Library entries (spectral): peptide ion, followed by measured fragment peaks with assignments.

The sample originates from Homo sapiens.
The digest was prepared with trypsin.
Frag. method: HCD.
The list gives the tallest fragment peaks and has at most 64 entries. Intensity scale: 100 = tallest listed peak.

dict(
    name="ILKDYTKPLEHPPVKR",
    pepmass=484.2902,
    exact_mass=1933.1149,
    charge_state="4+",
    peakList=[(110.07, 36, "immonium H"), (111.04, 5), (120.08, 6), (129.05, 12), (129.10, 100), (130.09, 5), (136.08, 37, "immonium Y"), (147.11, 14), (175.12, 27, "y1"), (183.15, 13, "int. PL-CO"), (199.18, 36, "a2"), (211.14, 6, "int. PL"), (227.18, 5, "b2"), (230.15, 7, "int. TK"), (235.14, 22), (237.12, 7), (242.19, 5, "int. LK"), (244.17, 12), (250.17, 7, "y4++"), (250.99, 12), (251.10, 21), (263.14, 6), (267.11, 6, "int. EH"), (298.70, 94, "y5++"), (358.22, 17, "b9+++"), (367.23, 5, "y6++"), (440.29, 20, "int. TKPL"), (445.00, 7), (449.25, 6), (477.25, 13, "int. PLEH"), (489.29, 14), (490.23, 7), (499.34, 40, "y4"), (536.82, 72, "b9++"), (542.80, 5), (556.79, 12), (562.30, 4), (563.99, 5), (564.32, 13), (564.65, 5), (569.99, 40, "y14+++"), (570.33, 52, "y14+++ 13C"), (596.39, 87, "y5"), (601.37, 5), (604.31, 13), (605.31, 17), (607.69, 27, "y15+++"), (608.02, 36, "y15+++ 13C"), (636.34, 15), (651.89, 5), (655.87, 5), (703.39, 25), (704.38, 36), (706.39, 7), (732.93, 6, "y12++"), (733.44, 15, "y6"), (790.44, 28, "y13++"), (790.94, 32, "y13++ 13C"), (804.45, 6), (862.49, 6, "b7"), (916.52, 5), (984.48, 13), (1072.63, 17, "b9"), (1716.97, 4)]
)
Conf.: confident, 99%

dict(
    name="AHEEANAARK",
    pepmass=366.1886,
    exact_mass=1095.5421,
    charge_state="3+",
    peakList=[(84.05, 30, "immonium E-H2O"), (84.08, 100, "immonium K-NH3"), (86.10, 23), (87.06, 54, "immonium N"), (88.04, 14), (101.07, 3), (102.06, 23, "immonium E"), (110.07, 59, "immonium H"), (112.09, 21, "immonium R-NH3"), (115.09, 4), (129.10, 56, "y1-H2O"), (130.09, 18, "y1-NH3"), (136.09, 16), (141.07, 4), (147.11, 27, "y1"), (157.11, 3), (158.09, 3, "int. AN-CO"), (166.06, 21), (175.12, 15), (181.11, 26, "a2"), (186.09, 3, "int. AN"), (192.08, 32), (195.08, 4), (203.10, 15), (209.10, 98, "b2"), (213.09, 5), (231.10, 16), (238.14, 4), (241.08, 8), (245.96, 3), (246.16, 20), (254.87, 5), (267.11, 12, "int. HE"), (286.19, 4, "y2-NH3"), (303.21, 10, "y2"), (317.19, 23), (320.14, 3, "b3-H2O"), (330.13, 4, "int. EEA"), (338.15, 30, "b3"), (374.25, 52, "y3"), (378.14, 8, "int. HEE-H2O"), (383.84, 4), (396.15, 9, "int. HEE"), (424.14, 8), (431.24, 3), (439.19, 5, "a4"), (443.27, 9), (445.29, 67, "y4"), (449.18, 4, "b4-H2O"), (455.27, 5), (467.19, 54, "b4"), (502.34, 15), (510.23, 5, "a5"), (513.28, 3), (514.31, 11), (538.23, 26, "b5"), (542.31, 19, "y5-NH3"), (559.33, 24, "y5"), (570.30, 4), (613.34, 8, "y6-NH3"), (630.37, 12, "y6"), (631.38, 4), (652.27, 8, "b6"), (742.39, 3)]
)
Conf.: confident, 99%

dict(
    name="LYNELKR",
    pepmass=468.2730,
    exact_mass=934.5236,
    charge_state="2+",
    peakList=[(129.10, 2), (136.08, 39, "immonium Y"), (175.12, 14, "y1"), (244.09, 4, "int. NE"), (249.16, 51, "a2"), (277.16, 11, "b2"), (278.12, 3, "int. YN"), (286.19, 2, "y2-NH3"), (303.22, 5, "y2"), (321.68, 2, "y5-NH3++"), (330.20, 9, "y5++"), (357.18, 2, "int. NEL"), (364.94, 3), (365.94, 3), (366.94, 3), (391.20, 3, "b3"), (399.27, 1, "y3-NH3"), (403.22, 2, "y6-NH3++"), (407.16, 2, "int. YNE"), (411.73, 25, "y6++"), (416.30, 12, "y3"), (423.93, 3), (424.93, 4), (459.26, 1, "p-H2O++"), (459.76, 2, "p-NH3++"), (520.24, 2, "b4"), (527.33, 1, "y4-H2O"), (545.34, 15, "y4"), (625.34, 1), (641.38, 1, "y5-H2O"), (642.36, 13, "y5-NH3"), (659.39, 100, "y5"), (670.35, 2), (805.43, 6, "y6-NH3"), (822.45, 38, "y6"), (833.42, 4)]
)
Conf.: confident, 99%

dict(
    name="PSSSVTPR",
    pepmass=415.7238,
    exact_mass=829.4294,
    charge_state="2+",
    peakList=[(60.05, 3, "immonium S"), (69.07, 2), (70.07, 100, "immonium P"), (72.08, 16, "immonium V"), (74.06, 3, "immonium T"), (84.05, 6), (84.08, 20), (86.10, 48), (87.06, 3), (101.07, 3), (102.06, 6), (110.07, 18), (112.09, 5, "immonium R-NH3"), (115.09, 2), (116.07, 2), (120.08, 3), (129.07, 2), (129.10, 33), (130.09, 7), (136.08, 4), (139.09, 2), (141.10, 3), (143.12, 3), (147.11, 14), (157.10, 17, "a2"), (167.08, 3, "b2-H2O"), (169.10, 2), (171.11, 4), (173.13, 11, "int. VT-CO"), (175.12, 14, "y1"), (181.11, 2), (183.11, 6, "int. VT-H2O"), (185.09, 6, "b2"), (185.17, 2), (186.12, 3), (197.13, 3), (200.14, 2), (201.12, 3, "int. VT"), (204.13, 4), (209.10, 2), (211.11, 2), (215.14, 4), (227.10, 2), (228.13, 4, "y4-NH3++"), (246.18, 5), (254.11, 2, "b3-H2O"), (255.15, 5, "y2-NH3"), (260.20, 5), (269.13, 3), (272.17, 4, "y2"), (286.15, 5), (341.15, 2, "b4-H2O"), (356.19, 2, "y3-NH3"), (373.22, 3, "y3"), (376.18, 2), (387.20, 5), (388.06, 2), (443.26, 2), (472.29, 2, "y4"), (559.32, 4, "y5"), (590.29, 2), (602.28, 3), (646.35, 9, "y6"), (733.38, 12, "y7")]
)
Conf.: confident, 99%

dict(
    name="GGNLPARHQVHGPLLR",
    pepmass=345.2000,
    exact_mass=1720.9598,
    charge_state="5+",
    peakList=[(110.07, 37, "immonium H"), (112.09, 6, "immonium R-NH3"), (115.05, 20, "b2"), (120.08, 16), (127.05, 15), (127.09, 7, "int. GP-CO"), (129.10, 15), (130.09, 8), (141.10, 11), (147.11, 12), (155.04, 11), (155.08, 6, "int. GP"), (155.12, 10), (158.09, 26, "y1-NH3"), (172.07, 27, "int. GN"), (175.12, 76, "y1"), (183.11, 25), (183.15, 6), (195.09, 8, "int. HG"), (200.14, 32), (223.08, 8), (229.09, 13, "b3"), (240.13, 17), (240.15, 11), (249.67, 18, "y4++"), (268.17, 6, "int. GPL"), (271.18, 9, "y2-NH3"), (278.18, 6, "y5++"), (285.14, 7), (288.20, 54, "y2"), (295.66, 23), (319.17, 19), (325.20, 10, "int. PAR"), (327.17, 12), (328.20, 6), (331.20, 18), (336.21, 6), (351.20, 7), (365.19, 6, "int. HQV"), (384.24, 7), (399.73, 41), (401.29, 47, "y3"), (413.72, 18), (428.59, 22, "y11+++"), (432.25, 14), (442.23, 16), (455.27, 14), (455.60, 6), (460.94, 75, "y12+++"), (462.26, 14, "int. PARH"), (498.34, 51, "y4"), (538.34, 7, "y5-NH3"), (555.36, 100, "y5"), (562.32, 7), (564.33, 6), (590.32, 17, "int. PARHQ"), (592.33, 11), (602.34, 11), (642.38, 9, "y11++"), (661.39, 32), (689.38, 34, "int. PARHQV"), (690.90, 6, "y12++"), (691.40, 9, "y12++ 13C"), (692.42, 44, "y6")]
)
Conf.: confident, 99%